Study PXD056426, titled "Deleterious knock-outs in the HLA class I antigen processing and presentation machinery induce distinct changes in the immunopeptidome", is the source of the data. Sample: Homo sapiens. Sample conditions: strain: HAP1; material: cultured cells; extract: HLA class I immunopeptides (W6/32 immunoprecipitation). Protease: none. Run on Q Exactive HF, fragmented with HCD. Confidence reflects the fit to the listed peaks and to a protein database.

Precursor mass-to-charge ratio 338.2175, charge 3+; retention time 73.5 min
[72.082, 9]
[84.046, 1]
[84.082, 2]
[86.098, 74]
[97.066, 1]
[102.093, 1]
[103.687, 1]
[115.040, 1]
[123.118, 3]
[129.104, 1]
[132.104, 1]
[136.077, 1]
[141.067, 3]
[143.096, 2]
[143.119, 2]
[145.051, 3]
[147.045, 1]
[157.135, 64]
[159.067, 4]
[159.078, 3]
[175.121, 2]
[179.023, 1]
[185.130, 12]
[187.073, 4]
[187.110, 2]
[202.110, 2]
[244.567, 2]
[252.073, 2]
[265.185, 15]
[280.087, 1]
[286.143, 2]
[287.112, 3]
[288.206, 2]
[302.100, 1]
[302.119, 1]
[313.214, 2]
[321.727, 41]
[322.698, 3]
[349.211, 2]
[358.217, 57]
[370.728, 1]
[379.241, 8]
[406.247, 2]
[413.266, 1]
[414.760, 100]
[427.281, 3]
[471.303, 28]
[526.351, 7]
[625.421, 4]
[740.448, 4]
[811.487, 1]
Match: ALADVVRRL
Estimated confidence: 99%
Mods: none | Elemental formula: C44H81N15O12 | Mass error: +11.6 ppm | Share of listed intensity explained: 75% | Backbone bonds with an ion: 6 of 8 | Protein: Echinoderm microtubule-associated protein-like 1 (EML1, O00423) | Position in protein: 58-66 | Species: Homo sapiens | Precursor neutral mass: 1011.631 Da
Peak identities:
132.10  y1+
288.21  y2+
321.73  y5++
379.24  y6++
414.76  y7++
471.30  y8++
185.13  b2+
427.28  y3-NH3+
526.35  y4-NH3+
625.42  y5-NH3+
313.21  y5-NH3++
740.45  y6-NH3+
370.73  y6-NH3++
811.49  y7-NH3+
406.25  y7-NH3++
157.14  a2+
159.08  int(AD-CO)
187.07  int(AD)
286.14  int(ADV)
72.08  imm. V
86.10  imm. L/I